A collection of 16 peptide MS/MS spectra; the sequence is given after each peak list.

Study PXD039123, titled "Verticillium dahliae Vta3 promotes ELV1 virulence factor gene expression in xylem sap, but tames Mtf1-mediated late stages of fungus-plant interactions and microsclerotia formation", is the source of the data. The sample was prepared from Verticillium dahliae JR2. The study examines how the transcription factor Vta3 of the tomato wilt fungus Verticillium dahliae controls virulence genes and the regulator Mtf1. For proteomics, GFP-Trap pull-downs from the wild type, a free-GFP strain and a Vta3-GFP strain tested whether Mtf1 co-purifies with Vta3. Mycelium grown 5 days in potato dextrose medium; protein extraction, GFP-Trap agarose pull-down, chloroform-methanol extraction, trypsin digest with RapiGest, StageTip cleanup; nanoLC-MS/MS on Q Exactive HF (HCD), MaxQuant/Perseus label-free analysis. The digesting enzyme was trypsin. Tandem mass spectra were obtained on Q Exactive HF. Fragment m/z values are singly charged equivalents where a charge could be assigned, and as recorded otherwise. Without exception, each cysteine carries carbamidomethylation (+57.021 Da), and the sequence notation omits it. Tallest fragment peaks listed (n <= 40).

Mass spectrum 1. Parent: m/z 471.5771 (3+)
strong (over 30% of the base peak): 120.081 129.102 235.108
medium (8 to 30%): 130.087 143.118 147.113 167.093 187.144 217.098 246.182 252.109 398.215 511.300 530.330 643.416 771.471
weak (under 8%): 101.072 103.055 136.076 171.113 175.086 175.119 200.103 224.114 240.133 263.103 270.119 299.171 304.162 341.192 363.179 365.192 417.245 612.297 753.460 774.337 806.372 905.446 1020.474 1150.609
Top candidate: FDSSVGRGDFVVK
Confidence in the match: 90%
Modifications: none
Mass error: -0.1 ppm
Cleavages seen: 3 of 12
Residues the ladder does not order: F1-D2, S3-V11
Fragment annotation: 120.08 = imm F; 129.10 = y1-H2O; 130.09 = y1-NH3; 147.11 = y1; 235.11 = a2; 246.18 = y2; 263.10 = b2

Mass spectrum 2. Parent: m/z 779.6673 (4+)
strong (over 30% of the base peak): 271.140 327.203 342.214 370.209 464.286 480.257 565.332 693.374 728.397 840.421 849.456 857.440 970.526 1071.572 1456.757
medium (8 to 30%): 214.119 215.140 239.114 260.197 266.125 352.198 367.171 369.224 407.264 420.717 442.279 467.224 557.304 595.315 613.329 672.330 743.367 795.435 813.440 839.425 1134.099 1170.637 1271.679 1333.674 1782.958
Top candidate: GVNVITHQPGTGATPTKGQTVTIEYTGFLK
Confidence in the match: 99%
Modifications: none
Mass error: +1.6 ppm
Cleavages seen: 15 of 29
Residues the ladder does not order: G1-N3, I5-Q8, P9-T14, P15-K17, G18-Q19, L29-K30
Fragment annotation: 214.12 = VN internal; 215.14 = IT internal; 239.11 = TH internal; 260.20 = y2; 266.13 = HQ internal; 271.14 = b3; 327.20 = NVI internal; 342.21 = a4; 352.20 = b4-H2O; 367.17 = THQ internal; 370.21 = b4; 407.26 = y3; 464.29 = y4; 480.26 = ITHQ internal; 565.33 = y5; 613.33 = PTKGQT internal; 728.40 = y6; 839.43 = y7-H2O; 840.42 = y7-NH3; 849.46 = b8; 857.44 = y7; 970.53 = y8; 1071.57 = y9; 1134.10 = y22++; 1170.64 = y10; 1271.68 = y11; 1333.67 = b14; 1456.76 = y13; 1782.96 = y16

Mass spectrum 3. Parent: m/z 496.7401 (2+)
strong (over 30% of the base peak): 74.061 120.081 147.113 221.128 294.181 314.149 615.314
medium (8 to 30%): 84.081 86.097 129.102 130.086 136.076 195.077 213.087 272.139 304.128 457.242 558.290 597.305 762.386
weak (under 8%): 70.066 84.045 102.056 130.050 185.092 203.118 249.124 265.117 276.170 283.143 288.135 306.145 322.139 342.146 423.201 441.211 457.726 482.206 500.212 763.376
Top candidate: [Acetyl]-STFGTYFK
Confidence in the match: 99%
Modifications: acetylation on the N-terminus
Mass error: +0.6 ppm
Cleavages seen: 7 of 7
Protein: Chorismate synthase (BJF96_g3934, A0A2J8CJ60)
Residues the ladder does not order: none
Fragment annotation: 74.06 = imm T; 84.08 = imm K-NH3; 102.06 = a1; 120.08 = imm F; 129.10 = y1-H2O; 130.05 = b1; 130.09 = y1-NH3; 136.08 = imm Y; 147.11 = y1; 213.09 = b2-H2O; 221.13 = TF-CO internal; 249.12 = TF internal; 265.12 = TY internal; 276.17 = y2-H2O; 288.14 = TFG-H2O internal; 294.18 = y2; 304.13 = GTY-H2O internal; 306.15 = TFG internal; 322.14 = GTY internal; 457.24 = y3; 558.29 = y4; 597.31 = y5-H2O; 615.31 = y5; 762.39 = y6

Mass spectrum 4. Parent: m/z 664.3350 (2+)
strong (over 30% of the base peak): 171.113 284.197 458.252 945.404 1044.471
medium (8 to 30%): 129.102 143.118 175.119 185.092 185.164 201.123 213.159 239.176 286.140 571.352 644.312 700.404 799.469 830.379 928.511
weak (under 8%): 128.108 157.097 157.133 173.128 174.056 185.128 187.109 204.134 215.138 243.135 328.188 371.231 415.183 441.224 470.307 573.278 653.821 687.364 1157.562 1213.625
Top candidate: VAIVDGEADPWR
Confidence in the match: 99%
Modifications: none
Mass error: -1.0 ppm
Cleavages seen: 8 of 11
Residues the ladder does not order: V1-A2, G6-E7, P10-W11
Fragment annotation: 143.12 = a2; 157.13 = AI-CO internal; 171.11 = b2; 175.12 = y1; 185.13 = AI internal; 185.16 = IV-CO internal; 213.16 = IV internal; 284.20 = b3; 328.19 = IVD internal; 441.22 = y3-NH3; 458.25 = y3; 573.28 = y4; 644.31 = y5; 830.38 = y7; 945.40 = y8; 1044.47 = y9; 1157.56 = y10

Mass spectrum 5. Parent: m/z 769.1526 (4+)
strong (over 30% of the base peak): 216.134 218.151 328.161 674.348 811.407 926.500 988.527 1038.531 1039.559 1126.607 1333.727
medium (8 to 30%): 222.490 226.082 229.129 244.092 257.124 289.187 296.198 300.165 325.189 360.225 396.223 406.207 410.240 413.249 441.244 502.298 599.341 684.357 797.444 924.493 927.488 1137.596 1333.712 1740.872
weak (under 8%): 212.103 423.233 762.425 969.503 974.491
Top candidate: GAGAALKDIEISKNEDGAPVVNLHGDAAAAAK
Confidence in the match: 99%
Modifications: none
Mass error: -0.9 ppm
Cleavages seen: 19 of 31
Residues the ladder does not order: G1-A4, K7-D8, K13-A18, P19-V20, G25-D26, A31-K32
Fragment annotation: 216.13 = y5++; 218.15 = y2; 226.08 = NE-H2O internal; 229.13 = a4; 244.09 = NE internal; 257.12 = b4; 289.19 = y3; 296.20 = PVV internal; 300.17 = y7-H2O++; 325.19 = GAPV internal; 328.16 = b5; 360.23 = y4; 406.21 = y9++; 410.24 = PVVN internal; 413.25 = a6; 423.23 = b6-H2O; 441.24 = b6; 502.30 = y6; 674.35 = y8; 684.36 = b8; 797.44 = b9; 811.41 = y9; 924.49 = y10; 926.50 = b10; 974.49 = y20++; 1038.53 = y11; 1039.56 = b11; 1126.61 = b12; 1137.60 = y12; 1333.73 = y14; 1740.87 = b18

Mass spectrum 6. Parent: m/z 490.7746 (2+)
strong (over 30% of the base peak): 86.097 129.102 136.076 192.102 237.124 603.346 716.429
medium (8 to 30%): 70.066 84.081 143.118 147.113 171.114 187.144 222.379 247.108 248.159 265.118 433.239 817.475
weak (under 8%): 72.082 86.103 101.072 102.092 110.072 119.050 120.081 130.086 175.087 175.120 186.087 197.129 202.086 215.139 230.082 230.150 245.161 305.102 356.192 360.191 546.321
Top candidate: YTIGLGQTK
Confidence in the match: 99%
Modifications: none
Mass error: +0.8 ppm
Cleavages seen: 7 of 8
Residues the ladder does not order: G6-Q7
Fragment annotation: 84.08 = imm K-NH3; 86.10 = imm L/I; 101.07 = imm Q; 129.10 = y1-H2O; 130.09 = y1-NH3; 136.08 = imm Y; 143.12 = IG-CO internal; 147.11 = y1; 171.11 = IG internal; 186.09 = GQ internal; 187.14 = TI-CO internal; 197.13 = TI-H2O internal; 215.14 = TI internal; 230.15 = y2-H2O; 237.12 = a2; 247.11 = b2-H2O; 248.16 = y2; 265.12 = b2; 356.19 = GLGQ internal; 360.19 = b3-H2O; 433.24 = y4; 546.32 = y5; 603.35 = y6; 716.43 = y7; 817.48 = y8

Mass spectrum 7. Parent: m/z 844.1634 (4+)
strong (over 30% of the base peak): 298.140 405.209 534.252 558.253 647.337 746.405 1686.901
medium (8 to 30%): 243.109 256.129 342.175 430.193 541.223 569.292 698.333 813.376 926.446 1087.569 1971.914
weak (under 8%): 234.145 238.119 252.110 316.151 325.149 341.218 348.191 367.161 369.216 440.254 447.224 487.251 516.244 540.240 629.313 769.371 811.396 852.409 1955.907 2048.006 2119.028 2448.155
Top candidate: DTVNQPSALAEEATYINHNFANQVVLEGNSK
Confidence in the match: 90%
Modifications: none
Mass error: +0.7 ppm
Cleavages seen: 13 of 30
Residues the ladder does not order: D1-V3, P6-A8, A10-A13, T14-A21, N22-V24, S30-K31
Fragment annotation: 234.15 = y2; 238.12 = PSA-H2O internal; 243.11 = NQ internal; 252.11 = NH internal; 256.13 = PSA internal; 298.14 = b3-H2O; 316.15 = b3; 342.18 = VNQ internal; 348.19 = y3; 369.22 = PSAL internal; 405.21 = y4; 430.19 = b4; 440.25 = PSALA internal; 516.24 = y5-H2O; 534.25 = y5; 540.24 = b5-H2O; 541.22 = b5-NH3; 558.25 = b5; 569.29 = PSALAE internal; 647.34 = y6; 746.41 = y7; 813.38 = b8; 926.45 = b9; 1087.57 = y10; 2048.01 = y18; 2448.16 = y22

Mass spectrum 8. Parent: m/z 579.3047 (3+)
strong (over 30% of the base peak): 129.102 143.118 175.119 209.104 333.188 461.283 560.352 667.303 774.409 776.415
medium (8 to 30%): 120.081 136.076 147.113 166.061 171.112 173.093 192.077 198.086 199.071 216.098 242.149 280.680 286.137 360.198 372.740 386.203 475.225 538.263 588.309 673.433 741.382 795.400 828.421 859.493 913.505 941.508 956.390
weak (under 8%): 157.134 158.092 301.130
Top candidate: VVREQESLKESFER
Confidence in the match: 90%
Modifications: none
Mass error: +1.3 ppm
Cleavages seen: 6 of 13
Residues the ladder does not order: V1-E6, S11-E13
Fragment annotation: 120.08 = imm F; 158.09 = y1-NH3; 175.12 = y1; 538.26 = y4; 667.30 = y5; 741.38 = b6; 795.40 = y6; 828.42 = b7; 913.51 = a8; 941.51 = b8

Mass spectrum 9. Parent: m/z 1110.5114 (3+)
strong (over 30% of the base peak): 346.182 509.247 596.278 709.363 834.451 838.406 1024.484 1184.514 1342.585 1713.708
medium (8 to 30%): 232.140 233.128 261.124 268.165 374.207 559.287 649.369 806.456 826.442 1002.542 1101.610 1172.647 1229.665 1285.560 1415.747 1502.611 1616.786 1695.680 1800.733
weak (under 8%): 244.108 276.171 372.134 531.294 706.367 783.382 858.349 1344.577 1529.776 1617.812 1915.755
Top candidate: KFPYIGGAPAVAGWNSPNCGTCWELSYNGR
Confidence in the match: 99%
Modifications: only the fixed ones
Mass error: -1.8 ppm
Cleavages seen: 21 of 29
Protein: SnodProt1 (BJF96_g8681, A0A2J8F2T3)
Residues the ladder does not order: K1-F2, P3-I5, G6-A8, P9-A10, P17-N18, G29-R30
Fragment annotation: 232.14 = y2; 233.13 = PY-CO internal; 244.11 = GW internal; 261.12 = PY internal; 268.17 = PAV internal; 276.17 = b2; 346.18 = y3; 372.13 = PNC internal; 374.21 = PYI internal; 509.25 = y4; 559.29 = PYIGGA internal; 596.28 = y5; 649.37 = b5; 709.36 = y6; 806.46 = a8; 834.45 = b8; 838.41 = y7; 1002.54 = b10; 1024.48 = y8; 1101.61 = b11; 1172.65 = b12; 1184.51 = y9; 1229.67 = b13; 1285.56 = y10; 1342.59 = y11; 1415.75 = b14; 1502.61 = y12; 1529.78 = b15; 1713.71 = y14; 1800.73 = y15

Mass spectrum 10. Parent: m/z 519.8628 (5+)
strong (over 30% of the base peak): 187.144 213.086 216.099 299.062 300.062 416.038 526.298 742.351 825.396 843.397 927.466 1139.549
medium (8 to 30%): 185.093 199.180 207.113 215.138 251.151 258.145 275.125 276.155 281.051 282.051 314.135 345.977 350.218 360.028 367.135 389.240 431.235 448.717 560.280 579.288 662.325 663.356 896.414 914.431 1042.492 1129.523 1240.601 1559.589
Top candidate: IVHGGDYTASQIITPDTYHHLEK
Confidence in the match: 99%
Modifications: none
Mass error: +0.4 ppm
Cleavages seen: 14 of 22
Residues the ladder does not order: I1-H3, G4-D6, S10-Q11, T17-Y18, E22-K23
Fragment annotation: 185.09 = PD-CO internal; 187.14 = IT-CO internal; 213.09 = PD internal; 215.14 = IT internal; 216.10 = SQ internal; 251.15 = HL internal; 258.15 = y2-H2O; 275.13 = HH internal; 276.16 = y2; 314.14 = TPD internal; 350.22 = b3; 367.14 = HGGD internal; 389.24 = y3; 448.72 = b9-H2O++; 526.30 = y4; 579.29 = b6; 663.36 = y5; 742.35 = b7; 825.40 = b8-H2O; 843.40 = b8; 914.43 = b9; 927.47 = y7; 1042.49 = y8; 1129.52 = b11; 1139.55 = y9; 1240.60 = y10

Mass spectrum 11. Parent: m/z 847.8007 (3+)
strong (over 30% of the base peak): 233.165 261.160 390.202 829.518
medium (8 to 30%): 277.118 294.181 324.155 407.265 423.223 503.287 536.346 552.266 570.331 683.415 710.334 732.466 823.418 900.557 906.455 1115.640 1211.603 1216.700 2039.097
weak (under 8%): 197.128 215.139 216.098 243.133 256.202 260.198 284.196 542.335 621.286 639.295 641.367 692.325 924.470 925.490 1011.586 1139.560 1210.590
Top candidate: LFELPPEVESALTSQAPPVLYIK
Confidence in the match: 99%
Modifications: none
Mass error: +1.0 ppm
Cleavages seen: 11 of 22
Residues the ladder does not order: L1-F2, P5-V8, E9-L12, S14-Q15, P18-V19, L20-Y21, I22-K23
Fragment annotation: 197.13 = PV internal; 215.14 = LT internal; 216.10 = SQ internal; 233.17 = a2; 243.13 = EL internal; 260.20 = y2; 261.16 = b2; 277.12 = FE internal; 294.18 = PPV internal; 324.16 = PPE internal; 390.20 = b3; 407.27 = PPVL internal; 423.22 = PPEV internal; 503.29 = b4; 536.35 = y4; 552.27 = PPEVE internal; 570.33 = PPVLY internal; 639.30 = PPEVES internal; 683.42 = PPVLYI internal; 732.47 = y6; 829.52 = y7; 900.56 = y8; 925.49 = b8; 1011.59 = y9-NH3; 1115.64 = y10; 1216.70 = y11; 2039.10 = y19

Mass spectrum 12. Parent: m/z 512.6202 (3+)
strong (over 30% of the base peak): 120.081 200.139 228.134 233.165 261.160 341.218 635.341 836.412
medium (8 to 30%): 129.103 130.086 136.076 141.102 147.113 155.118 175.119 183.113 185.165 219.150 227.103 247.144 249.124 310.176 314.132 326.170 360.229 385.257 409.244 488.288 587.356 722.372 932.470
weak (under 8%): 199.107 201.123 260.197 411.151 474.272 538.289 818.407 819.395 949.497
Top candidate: NILFVINSPEVYK
Confidence in the match: 99%
Modifications: none
Mass error: -0.5 ppm
Cleavages seen: 11 of 12
Residues the ladder does not order: N1-I2
Fragment annotation: 120.08 = imm F; 129.10 = y1-H2O; 130.09 = y1-NH3; 136.08 = imm Y; 147.11 = y1; 199.11 = PE-CO internal; 200.14 = a2; 219.15 = FV-CO internal; 227.10 = PE internal; 228.13 = b2; 233.17 = LF-CO internal; 247.14 = FV internal; 261.16 = LF internal; 310.18 = y2; 314.13 = SPE internal; 326.17 = PEV internal; 341.22 = b3; 360.23 = LFV internal; 409.24 = y3; 474.27 = FVIN internal; 488.29 = b4; 538.29 = y4; 587.36 = b5; 635.34 = y5; 722.37 = y6; 818.41 = y7-H2O; 819.40 = y7-NH3; 836.41 = y7; 932.47 = y8-NH3; 949.50 = y8

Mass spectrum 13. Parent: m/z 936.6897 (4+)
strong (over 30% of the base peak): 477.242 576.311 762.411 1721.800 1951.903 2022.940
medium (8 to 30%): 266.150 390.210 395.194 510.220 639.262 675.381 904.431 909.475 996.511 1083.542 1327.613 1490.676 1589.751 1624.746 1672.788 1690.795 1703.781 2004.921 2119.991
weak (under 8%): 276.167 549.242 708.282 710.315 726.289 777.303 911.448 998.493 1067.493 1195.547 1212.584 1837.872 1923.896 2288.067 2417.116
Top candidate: NYRDQQVYGASHAVTFNAPPAEDESSFSVVSNTR
Confidence in the match: 99%
Modifications: none
Mass error: +1.3 ppm
Cleavages seen: 23 of 33
Residues the ladder does not order: N1-D4, Q5-V7, G9-A10, S11-A13, P20-A21, T33-R34
Fragment annotation: 266.15 = APP internal; 276.17 = y2; 390.21 = y3; 395.19 = PPAE internal; 477.24 = y4; 510.22 = PPAED internal; 549.24 = b4; 576.31 = y5; 639.26 = PPAEDE internal; 675.38 = y6; 762.41 = y7; 904.43 = b7; 909.48 = y8; 996.51 = y9; 1067.49 = b8; 1083.54 = y10; 1195.55 = b10; 1212.58 = y11; 1327.61 = y12; 1490.68 = b13; 1589.75 = b14; 1624.75 = y15; 1672.79 = b15-H2O; 1690.80 = b15; 1703.78 = y16-H2O; 1721.80 = y16; 1837.87 = b16; 1951.90 = b17; 2004.92 = b18-H2O; 2022.94 = b18; 2119.99 = b19; 2288.07 = b21; 2417.12 = b22

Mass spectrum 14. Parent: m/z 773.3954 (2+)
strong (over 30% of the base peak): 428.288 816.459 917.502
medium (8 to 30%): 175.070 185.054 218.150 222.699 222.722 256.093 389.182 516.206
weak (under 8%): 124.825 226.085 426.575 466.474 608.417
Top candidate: DSANQLTPYQPLAK
Confidence in the match: 90%
Modifications: none
Mass error: -4.7 ppm
Cleavages seen: 5 of 13
Residues the ladder does not order: D1-Q5, P8-Q10, P11-L12, A13-K14
Fragment annotation: 175.07 = a2; 185.05 = b2-H2O; 218.15 = y2; 256.09 = b3-H2O; 389.18 = PYQ internal; 428.29 = y4; 516.21 = b5; 816.46 = y7; 917.50 = y8

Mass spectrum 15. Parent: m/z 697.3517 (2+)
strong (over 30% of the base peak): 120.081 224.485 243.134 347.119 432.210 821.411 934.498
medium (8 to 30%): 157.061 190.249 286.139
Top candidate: SSDGILGFNQDIK
Confidence in the match: 90%
Modifications: none
Mass error: +0.2 ppm
Cleavages seen: 3 of 12
Residues the ladder does not order: S1-G4, G7-K13
Fragment annotation: 120.08 = imm F; 157.06 = b2-H2O; 286.14 = DGI internal; 347.12 = b4; 821.41 = y7; 934.50 = y8

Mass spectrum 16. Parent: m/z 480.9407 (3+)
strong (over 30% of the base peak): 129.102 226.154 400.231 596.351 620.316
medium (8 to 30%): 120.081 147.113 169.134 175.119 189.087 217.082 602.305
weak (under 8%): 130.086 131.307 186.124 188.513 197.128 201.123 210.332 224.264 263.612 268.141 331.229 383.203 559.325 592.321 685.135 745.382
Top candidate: [Gln->pyro-Glu]-QRAPPSPKPVPGAR
Confidence in the match: 90%
Modifications: cyclisation to pyroglutamate on the N-terminus
Mass error: +0.4 ppm
Cleavages seen: 5 of 13
Residues the ladder does not order: Q1-R2, A3-S6, P7-K8, P9-V10, P11-A13
Fragment annotation: 169.13 = PV-CO internal; 175.12 = y1; 197.13 = PV internal; 226.15 = PK internal; 268.14 = b2; 383.20 = y4-NH3; 400.23 = y4; 592.32 = a6; 596.35 = y6; 602.31 = b6-H2O; 620.32 = b6